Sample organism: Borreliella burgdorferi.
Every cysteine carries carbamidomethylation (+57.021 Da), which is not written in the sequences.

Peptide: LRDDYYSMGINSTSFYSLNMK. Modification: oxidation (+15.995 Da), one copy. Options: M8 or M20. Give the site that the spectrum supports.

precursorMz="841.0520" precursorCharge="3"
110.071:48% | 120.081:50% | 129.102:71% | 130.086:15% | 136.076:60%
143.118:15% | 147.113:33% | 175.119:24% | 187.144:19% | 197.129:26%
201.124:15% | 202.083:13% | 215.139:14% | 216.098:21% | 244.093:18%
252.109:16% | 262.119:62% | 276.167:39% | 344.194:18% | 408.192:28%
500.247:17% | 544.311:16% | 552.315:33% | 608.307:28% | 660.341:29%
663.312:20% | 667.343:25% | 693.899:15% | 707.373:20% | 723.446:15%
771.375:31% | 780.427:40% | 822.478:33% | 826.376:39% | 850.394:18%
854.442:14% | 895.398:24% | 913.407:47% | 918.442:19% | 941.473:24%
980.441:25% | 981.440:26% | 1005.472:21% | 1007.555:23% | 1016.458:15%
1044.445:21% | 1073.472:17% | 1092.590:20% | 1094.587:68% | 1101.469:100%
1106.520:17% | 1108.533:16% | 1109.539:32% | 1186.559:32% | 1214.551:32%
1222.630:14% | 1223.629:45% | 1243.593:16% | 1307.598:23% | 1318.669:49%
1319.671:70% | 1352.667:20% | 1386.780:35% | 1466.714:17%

Localized to M20: LRDDYYSMGINSTSFYSLNM[Oxidation]K. Ion(s) y6 at 771.375, b9 at 1101.469 and b10 at 1214.551: match for M20, no match for M8.

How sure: confident, 99%
Marked peaks:
imm F	120.081
y1-H2O	129.102
y1-NH3	130.086
imm Y	136.076
y1	147.113
y3-CH4SO	344.194
y3	408.192
b4	500.247
y5-CH4SO	544.311
y5	608.307
b5	663.312
y6-CH4SO	707.373
y6	771.375
b6	826.376
y7-CH4SO	854.442
b7-H2O	895.398
b7	913.407
y7	918.442
y8-CH4SO	941.473
y8	1005.472
a8	1016.458
b8	1044.445
a9	1073.472
b9	1101.469
y9	1106.520
a10	1186.559
b10	1214.551
y11-CH4SO	1243.593
y11	1307.598